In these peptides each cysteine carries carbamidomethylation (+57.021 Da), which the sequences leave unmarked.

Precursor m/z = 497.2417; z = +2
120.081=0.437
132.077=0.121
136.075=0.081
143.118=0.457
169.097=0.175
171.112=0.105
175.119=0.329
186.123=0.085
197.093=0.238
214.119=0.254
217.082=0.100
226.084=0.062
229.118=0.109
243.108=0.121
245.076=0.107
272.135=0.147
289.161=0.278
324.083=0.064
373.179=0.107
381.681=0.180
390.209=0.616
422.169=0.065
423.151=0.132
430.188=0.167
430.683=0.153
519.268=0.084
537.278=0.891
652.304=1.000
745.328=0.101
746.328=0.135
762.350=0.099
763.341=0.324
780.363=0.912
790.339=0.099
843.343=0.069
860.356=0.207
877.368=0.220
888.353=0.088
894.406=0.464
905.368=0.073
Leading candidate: VNQDFTNR (near certain, 99%)
Molecular formula: C41H64N14O15
Calculated mass: 992.4676 Da
Intensity explained: 69%
Backbone bonds with an ion: 7 of 7
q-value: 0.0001
Protein match: Fibrinogen alpha chain (FGA, P02671)
Protein positions: 77-84
Organism: Homo sapiens
Peptide ends: one end was not made by the enzyme
Fragment annotation:
120.081=0.437 imm. F
132.077=0.121 ?
136.075=0.081 ?
143.118=0.457 ?
169.097=0.175 ?
171.112=0.105 ?
175.119=0.329 y1
186.123=0.085 a2
197.093=0.238 b2-NH3
214.119=0.254 b2
217.082=0.100 ?
226.084=0.062 ?
229.118=0.109 ?
243.108=0.121 internal NQ
245.076=0.107 ?
272.135=0.147 y2-NH3
289.161=0.278 y2
324.083=0.064 ?
373.179=0.107 y3-NH3
381.681=0.180 y6-H2O(2+)
390.209=0.616 y3
422.169=0.065 ?
423.151=0.132 ?
430.188=0.167 ?
430.683=0.153 ?
519.268=0.084 y4-H2O
537.278=0.891 y4
652.304=1.000 y5
745.328=0.101 ?
746.328=0.135 ?
762.350=0.099 y6-H2O
763.341=0.324 y6-NH3
780.363=0.912 y6
790.339=0.099 ?
843.343=0.069 ?
860.356=0.207 ?
877.368=0.220 ?
888.353=0.088 ?
894.406=0.464 y7
905.368=0.073 ?

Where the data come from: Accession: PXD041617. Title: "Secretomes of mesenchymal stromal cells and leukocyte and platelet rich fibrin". The sample was obtained from Homo sapiens. Sample details: material: L-PRF conditioned medium; extract: conditioned medium, 3 kDa ultrafiltration. Digested with trypsin. Instrument used: LTQ Orbitrap Elite. Fragmentation used: HCD.